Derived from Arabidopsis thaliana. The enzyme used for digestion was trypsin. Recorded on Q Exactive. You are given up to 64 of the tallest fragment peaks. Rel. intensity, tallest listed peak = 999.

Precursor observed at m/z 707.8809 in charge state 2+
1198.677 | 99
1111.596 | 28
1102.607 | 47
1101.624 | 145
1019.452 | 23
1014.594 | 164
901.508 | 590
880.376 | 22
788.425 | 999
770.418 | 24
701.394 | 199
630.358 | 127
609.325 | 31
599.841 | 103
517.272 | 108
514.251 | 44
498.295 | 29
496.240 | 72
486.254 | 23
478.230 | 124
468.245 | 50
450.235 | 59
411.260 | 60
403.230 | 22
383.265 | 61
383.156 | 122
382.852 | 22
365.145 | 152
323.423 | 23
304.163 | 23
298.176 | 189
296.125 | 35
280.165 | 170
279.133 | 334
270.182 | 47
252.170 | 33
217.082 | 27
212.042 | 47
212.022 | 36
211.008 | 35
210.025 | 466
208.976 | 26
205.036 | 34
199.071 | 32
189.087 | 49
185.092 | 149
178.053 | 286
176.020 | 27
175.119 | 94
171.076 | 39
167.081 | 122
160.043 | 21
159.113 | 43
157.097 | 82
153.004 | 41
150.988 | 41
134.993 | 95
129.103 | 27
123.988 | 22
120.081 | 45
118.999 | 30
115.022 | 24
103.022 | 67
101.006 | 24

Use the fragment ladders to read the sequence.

With a charge of 2+, the precursor at m/z 707.8809 amounts to 1413.747 Da as a neutral molecule.

y series, reading in from the C-terminus, initial value water plus a proton (19.018):
y1 175.119: +156.101 = R
y2 304.163: +129.044 = E
y3 403.230: +99.067 = V
y4 517.272: +114.042 = N
y5 630.358: +113.086 = L/I
y6 701.394: +71.036 = A
y7 788.425: +87.031 = S
y8 901.508: +113.083 = L/I
y9 1014.594: +113.086 = L/I
y10 1101.624: +87.030 = S
y11 1198.677: +97.053 = P
Difference between MH+ and the last y ion: 216.08 = a gap that may be D + T, or E + S (this step gives no order)

Stepping through the b ions from the N-terminus, beginning from a proton (1.007):
b2 217.082: +216.075 = a gap that may be D + T, or E + S (this step gives no order)
b 514.251: +297.169 = a stretch that the mass alone does not identify
b 1111.596: +597.345 = a stretch that the mass alone does not identify
Subtracting water and the last b ion from MH+: 285.15 = a gap that may be E + R, or V + W (this step gives no order)

Partial sequence: [gap 216.075]PSLLSALNVER. Any L could be I.

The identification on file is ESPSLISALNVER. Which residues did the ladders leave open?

- ES: calculated 216.075, observed 216.075
Calculated mass 1413.746 Da; observed 1413.747 Da.

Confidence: 99%
Fragment assignments:
m/z 157.10: internal SP-CO
m/z 167.08: internal SP-H2O
m/z 175.12: y1
m/z 185.09: internal SP
m/z 189.09: a2
m/z 199.07: b2-H2O
m/z 217.08: b2
m/z 280.17: internal PSL-H2O
m/z 296.13: b3-H2O
m/z 298.18: internal PSL
m/z 304.16: y2
m/z 383.16: b4-H2O
m/z 403.23: y3
m/z 411.26: internal PSLI
m/z 486.25: a5
m/z 496.24: b5-H2O
m/z 498.30: internal PSLIS
m/z 514.25: b5
m/z 517.27: y4
m/z 599.84: y11^2
m/z 609.33: b6-H2O
m/z 630.36: y5
m/z 701.39: y6
m/z 770.42: y7-H2O
m/z 788.43: y7
m/z 901.51: y8
m/z 1014.59: y9
m/z 1101.62: y10
m/z 1111.60: b11
m/z 1198.68: y11